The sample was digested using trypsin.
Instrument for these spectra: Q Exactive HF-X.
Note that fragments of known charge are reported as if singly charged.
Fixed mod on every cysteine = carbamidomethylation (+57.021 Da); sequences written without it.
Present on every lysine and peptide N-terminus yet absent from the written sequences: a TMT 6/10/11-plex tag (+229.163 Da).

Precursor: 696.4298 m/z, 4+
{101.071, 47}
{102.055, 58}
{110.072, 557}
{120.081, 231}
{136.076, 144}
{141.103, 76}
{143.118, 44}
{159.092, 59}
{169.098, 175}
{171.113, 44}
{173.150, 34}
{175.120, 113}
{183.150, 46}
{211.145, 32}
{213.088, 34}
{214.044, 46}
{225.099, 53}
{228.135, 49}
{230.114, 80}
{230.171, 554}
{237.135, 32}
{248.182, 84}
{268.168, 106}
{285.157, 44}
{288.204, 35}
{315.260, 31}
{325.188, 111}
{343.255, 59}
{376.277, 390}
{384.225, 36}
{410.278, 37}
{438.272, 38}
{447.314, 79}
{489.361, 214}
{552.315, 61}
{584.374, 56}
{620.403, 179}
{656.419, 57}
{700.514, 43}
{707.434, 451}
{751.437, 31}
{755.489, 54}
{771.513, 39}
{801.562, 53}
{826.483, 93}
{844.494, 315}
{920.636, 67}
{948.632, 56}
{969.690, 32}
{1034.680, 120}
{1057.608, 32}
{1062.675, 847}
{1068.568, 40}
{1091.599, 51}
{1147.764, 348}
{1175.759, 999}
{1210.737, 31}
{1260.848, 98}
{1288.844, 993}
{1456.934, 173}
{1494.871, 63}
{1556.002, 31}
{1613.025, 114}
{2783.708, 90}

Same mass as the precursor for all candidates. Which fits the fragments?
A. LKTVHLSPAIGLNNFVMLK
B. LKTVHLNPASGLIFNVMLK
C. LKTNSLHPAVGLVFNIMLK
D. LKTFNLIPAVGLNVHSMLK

Answer D: LKTFNLIPAVGLNVHSMLK. Number of matched b and y ions: 6 for A, 6 for B, 6 for C and 17 for D.

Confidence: 99%
Matched peaks:
110.072 immonium H
120.081 immonium F
141.103 internal PA-CO
143.118 internal AV-CO
169.098 internal PA
171.113 internal AV
183.150 internal IP-CO
211.145 internal IP
225.099 internal HS
228.135 internal NL
230.171 cleaved tag
237.135 internal VH
268.168 internal PAV
285.157 internal GLN
315.260 a1
325.188 internal PAVG
343.255 b1
376.277 y1
384.225 internal VGLN
438.272 internal NLIP
489.361 y2
552.315 internal PAVGLN
620.403 y3
700.514 b2
707.434 y4
801.562 b3
826.483 y5-H2O
844.494 y5
920.636 a4
948.632 b4
1034.680 a5
1057.608 y7
1062.675 b5
1147.764 a6
1175.759 b6
1260.848 a7
1288.844 b7
1456.934 b9
1494.871 y12
1556.002 b10
1613.025 b11